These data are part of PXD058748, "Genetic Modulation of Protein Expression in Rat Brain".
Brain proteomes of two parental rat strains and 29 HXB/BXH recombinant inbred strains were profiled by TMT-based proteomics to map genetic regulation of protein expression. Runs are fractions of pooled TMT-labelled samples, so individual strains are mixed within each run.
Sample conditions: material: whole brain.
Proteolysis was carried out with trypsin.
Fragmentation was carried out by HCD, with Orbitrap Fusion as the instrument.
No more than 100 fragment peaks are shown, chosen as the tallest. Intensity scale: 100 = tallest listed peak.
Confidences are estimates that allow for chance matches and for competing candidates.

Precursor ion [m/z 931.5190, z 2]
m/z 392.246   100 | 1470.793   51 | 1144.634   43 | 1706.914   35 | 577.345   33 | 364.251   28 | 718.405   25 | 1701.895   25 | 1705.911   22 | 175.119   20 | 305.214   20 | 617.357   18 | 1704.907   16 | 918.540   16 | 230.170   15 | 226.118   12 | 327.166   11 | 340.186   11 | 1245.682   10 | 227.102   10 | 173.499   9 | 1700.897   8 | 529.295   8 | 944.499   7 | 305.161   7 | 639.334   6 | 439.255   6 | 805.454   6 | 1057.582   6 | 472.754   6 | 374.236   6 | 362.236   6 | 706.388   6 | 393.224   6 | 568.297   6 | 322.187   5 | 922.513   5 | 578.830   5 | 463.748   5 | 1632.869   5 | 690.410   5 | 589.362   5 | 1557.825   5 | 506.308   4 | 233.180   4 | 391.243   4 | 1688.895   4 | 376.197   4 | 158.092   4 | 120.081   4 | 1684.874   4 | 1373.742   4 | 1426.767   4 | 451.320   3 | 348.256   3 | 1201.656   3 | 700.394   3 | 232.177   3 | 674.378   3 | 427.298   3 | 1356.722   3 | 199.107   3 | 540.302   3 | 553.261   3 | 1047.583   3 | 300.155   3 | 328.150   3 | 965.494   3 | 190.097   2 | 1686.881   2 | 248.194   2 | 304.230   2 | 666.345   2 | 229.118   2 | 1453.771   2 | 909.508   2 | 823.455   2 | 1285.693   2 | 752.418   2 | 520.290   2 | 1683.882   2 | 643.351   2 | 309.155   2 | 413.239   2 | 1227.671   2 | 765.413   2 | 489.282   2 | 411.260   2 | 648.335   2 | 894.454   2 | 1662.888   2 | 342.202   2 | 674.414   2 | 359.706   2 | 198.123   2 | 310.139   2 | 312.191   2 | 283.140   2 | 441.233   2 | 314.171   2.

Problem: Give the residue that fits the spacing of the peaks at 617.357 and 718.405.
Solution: The match is threonine (T): gap 101.048, residue mass 101.048.

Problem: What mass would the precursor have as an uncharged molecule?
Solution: In daltons, 1861.023, from (m/z − 1.00728) × 2.

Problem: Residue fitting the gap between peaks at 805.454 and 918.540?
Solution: They sit 113.086 apart, and that matches leucine or isoleucine (L/I) (residue mass 113.084).

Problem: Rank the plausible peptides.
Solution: [+304.2071]-SPQTPELVEALAFR (0.99)

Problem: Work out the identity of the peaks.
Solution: 175.119 -> y1+ | 322.187 -> y2+ | 393.224 -> y3+ | 506.308 -> y4+ | 577.345 -> y5+ | 706.388 -> y6+ | 805.454 -> y7+ | 918.540 -> y8+ | 1047.583 -> y9+ | 1144.634 -> y10+ | 1245.682 -> y11+ | 1373.742 -> y12+ | 1470.793 -> y13+ | 392.246 -> b1+ | 617.357 -> b3+ | 718.405 -> b4+ | 944.499 -> b6+ | 1057.582 -> b7+ | 1285.693 -> b9+ | 1356.722 -> b10+ | 158.092 -> y1-NH3+ | 305.161 -> y2-NH3+ | 376.197 -> y3-NH3+ | 489.282 -> y4-NH3+ | 1227.671 -> y11-H2O+ | 1453.771 -> y13-NH3+ | 700.394 -> b4-H2O+ | 364.251 -> a1+ | 589.362 -> a3+ | 690.410 -> a4+ | 922.513 -> p-H2O++ | 198.123 -> PQ-CO internal | 199.107 -> TP internal | 226.118 -> PQ internal | 227.102 -> PE internal | 229.118 -> VE internal | 300.155 -> VEA internal | 309.155 -> PQT-H2O internal | 310.139 -> TPE-H2O internal | 314.171 -> EAL internal | 327.166 -> PQT internal | 328.150 -> TPE internal | 340.186 -> PEL internal | 342.202 -> ELV internal | 413.239 -> LVEA internal | 439.255 -> PELV internal | 441.233 -> TPEL internal | 553.261 -> PQTPE internal | 568.297 -> PELVE internal | 639.334 -> PELVEA internal | 666.345 -> PQTPEL internal | 120.081 -> immonium F | 305.214 -> cleaved tag

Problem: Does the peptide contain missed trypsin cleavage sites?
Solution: None.

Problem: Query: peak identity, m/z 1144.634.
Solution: The signal at m/z 1144.634 is annotated y10+: the last 10 residues (PELVEALAFR), charge 1+.